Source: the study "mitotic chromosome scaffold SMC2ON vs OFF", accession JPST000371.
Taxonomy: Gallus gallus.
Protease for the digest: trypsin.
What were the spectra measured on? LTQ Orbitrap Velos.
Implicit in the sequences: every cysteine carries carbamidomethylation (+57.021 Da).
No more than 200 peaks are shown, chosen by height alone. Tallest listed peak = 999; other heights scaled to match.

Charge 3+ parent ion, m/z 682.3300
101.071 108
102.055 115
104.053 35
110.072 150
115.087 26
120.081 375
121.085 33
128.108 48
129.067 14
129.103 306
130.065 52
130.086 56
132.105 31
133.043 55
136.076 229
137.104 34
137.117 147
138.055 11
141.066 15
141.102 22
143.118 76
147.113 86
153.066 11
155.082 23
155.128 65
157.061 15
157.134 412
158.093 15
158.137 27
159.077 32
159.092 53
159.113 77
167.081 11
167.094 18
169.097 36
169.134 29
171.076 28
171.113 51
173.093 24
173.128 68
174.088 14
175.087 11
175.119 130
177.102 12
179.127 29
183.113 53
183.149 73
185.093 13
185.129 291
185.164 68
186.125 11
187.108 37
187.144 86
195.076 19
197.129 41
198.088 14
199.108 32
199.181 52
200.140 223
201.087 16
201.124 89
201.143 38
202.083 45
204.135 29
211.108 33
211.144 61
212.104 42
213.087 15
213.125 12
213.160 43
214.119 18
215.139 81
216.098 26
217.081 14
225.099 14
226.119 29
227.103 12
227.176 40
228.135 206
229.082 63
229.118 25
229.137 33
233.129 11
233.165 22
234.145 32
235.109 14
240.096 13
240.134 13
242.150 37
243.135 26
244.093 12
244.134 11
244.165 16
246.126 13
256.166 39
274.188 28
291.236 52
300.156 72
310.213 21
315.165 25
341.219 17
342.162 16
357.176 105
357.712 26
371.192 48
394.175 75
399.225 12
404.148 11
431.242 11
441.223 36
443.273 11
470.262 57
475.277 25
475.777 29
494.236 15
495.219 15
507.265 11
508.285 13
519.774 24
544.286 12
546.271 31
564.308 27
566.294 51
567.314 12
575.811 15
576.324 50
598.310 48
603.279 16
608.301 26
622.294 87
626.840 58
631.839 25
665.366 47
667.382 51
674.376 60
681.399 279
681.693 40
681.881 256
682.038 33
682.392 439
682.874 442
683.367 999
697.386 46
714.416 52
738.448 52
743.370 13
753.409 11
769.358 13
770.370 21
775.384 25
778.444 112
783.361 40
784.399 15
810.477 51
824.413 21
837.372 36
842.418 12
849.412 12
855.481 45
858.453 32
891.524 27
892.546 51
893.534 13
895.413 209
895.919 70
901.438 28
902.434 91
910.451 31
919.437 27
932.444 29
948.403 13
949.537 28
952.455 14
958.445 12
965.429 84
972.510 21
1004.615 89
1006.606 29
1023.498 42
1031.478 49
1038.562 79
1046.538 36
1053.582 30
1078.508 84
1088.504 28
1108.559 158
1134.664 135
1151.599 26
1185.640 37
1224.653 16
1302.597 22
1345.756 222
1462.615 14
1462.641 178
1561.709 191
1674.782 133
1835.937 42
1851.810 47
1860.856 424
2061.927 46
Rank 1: ALADLVCSHIQSNEICSK, 0.99
Elemental formula: C84H141N25O30S2; Theoretical neutral mass: 2043.9718 Da; Error: -1.8 ppm; Explained intensity: 26%; Bond coverage: 11 of 17; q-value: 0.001; Source protein: Ferrochelatase, mitochondrial (FECH, O42479); Residues: 359-376; Precursor neutral mass: 2043.968 Da; Order taken from the database: A1-L2, S8-I10, S12-I15
Annotation:
101.071	Q immonium
102.055	E immonium
110.072	H immonium
129.103	y1-18
130.086	y1-17
133.043	C(cam) immonium
147.113	y1
157.134	a2
158.137	a2 isotope
185.129	b2
234.145	y2
256.166	b3
300.156	int LAD
357.176	int NEI
371.192	b4
394.175	y3
399.225	int ADLV
743.370	b7
837.372	y7
895.413	y15^2+
895.919	y15^2+ isotope
948.403	y8-17
965.429	y8
1462.641	y12
1561.709	y13
1674.782	y14
1860.856	y16